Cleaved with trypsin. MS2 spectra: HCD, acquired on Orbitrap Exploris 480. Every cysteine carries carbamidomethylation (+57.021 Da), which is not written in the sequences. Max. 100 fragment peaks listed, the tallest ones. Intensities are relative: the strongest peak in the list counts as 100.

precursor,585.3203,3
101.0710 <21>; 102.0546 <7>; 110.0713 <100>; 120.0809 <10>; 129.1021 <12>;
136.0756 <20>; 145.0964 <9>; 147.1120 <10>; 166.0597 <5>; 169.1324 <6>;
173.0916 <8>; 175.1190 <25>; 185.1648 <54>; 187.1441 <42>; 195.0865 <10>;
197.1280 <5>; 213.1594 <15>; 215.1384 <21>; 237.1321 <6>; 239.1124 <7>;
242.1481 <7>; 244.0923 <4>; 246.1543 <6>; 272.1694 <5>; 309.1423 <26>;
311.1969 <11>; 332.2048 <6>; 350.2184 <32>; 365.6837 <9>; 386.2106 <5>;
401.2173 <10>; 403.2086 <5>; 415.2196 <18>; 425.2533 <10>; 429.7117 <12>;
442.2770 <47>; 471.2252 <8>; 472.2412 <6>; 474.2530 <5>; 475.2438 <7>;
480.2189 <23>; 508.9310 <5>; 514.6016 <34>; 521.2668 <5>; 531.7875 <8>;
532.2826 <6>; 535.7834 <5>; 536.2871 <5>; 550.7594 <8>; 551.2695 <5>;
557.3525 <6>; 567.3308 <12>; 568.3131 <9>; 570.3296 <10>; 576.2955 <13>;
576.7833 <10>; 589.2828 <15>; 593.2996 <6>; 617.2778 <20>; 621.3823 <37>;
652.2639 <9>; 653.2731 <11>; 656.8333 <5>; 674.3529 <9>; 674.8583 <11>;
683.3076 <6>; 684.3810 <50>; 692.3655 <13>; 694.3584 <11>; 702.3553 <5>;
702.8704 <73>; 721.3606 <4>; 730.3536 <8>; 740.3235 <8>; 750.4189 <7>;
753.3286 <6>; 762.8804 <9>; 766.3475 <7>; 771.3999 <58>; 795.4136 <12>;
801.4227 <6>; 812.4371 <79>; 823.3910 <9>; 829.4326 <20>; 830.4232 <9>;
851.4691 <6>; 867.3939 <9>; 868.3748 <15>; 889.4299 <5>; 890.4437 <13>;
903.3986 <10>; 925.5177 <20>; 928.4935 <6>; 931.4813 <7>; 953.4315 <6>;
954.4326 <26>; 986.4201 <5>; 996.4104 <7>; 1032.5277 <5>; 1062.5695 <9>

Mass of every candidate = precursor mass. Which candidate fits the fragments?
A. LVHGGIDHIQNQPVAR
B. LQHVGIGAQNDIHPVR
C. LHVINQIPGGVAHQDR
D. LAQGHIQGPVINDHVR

A, LVHGGIDHIQNQPVAR. Tally of matched b and y ions: 19 for A, 5 for B, 3 for C and 1 for D.

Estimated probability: 99%
Peak labels: 110.0713 (immonium H), 812.4371 (y7), 702.8704 (y13^2), 771.3999 (y14^2), 185.1648 (a2), 684.3810 (y6), 442.2770 (y4), 514.6016 (y14^3), 350.2184 (b3), 175.1190 (y1), 101.0710 (immonium Q), 829.4326 (b8), 925.5177 (y8), 415.2196 (b8^2), 213.1594 (b2), 692.3655 (b7), 795.4136 (y7-17), 694.3584 (y13-17^2), 674.8583 (y12^2 iso1), 570.3296 (y5), 195.0865 (int HG), 425.2533 (y4-17), 674.3529 (y12^2), 1062.5695 (y9), 762.8804 (y14-17^2), 531.7875 (y9^2), 242.1481 (int IQ), 169.1324 (int PV-28), 237.1321 (int VH), 332.2048 (b3-18), 246.1543 (y2), 536.2871 (b10^2 iso1), 535.7834 (b10^2), 656.8333 (b12^2), 197.1280 (int PV)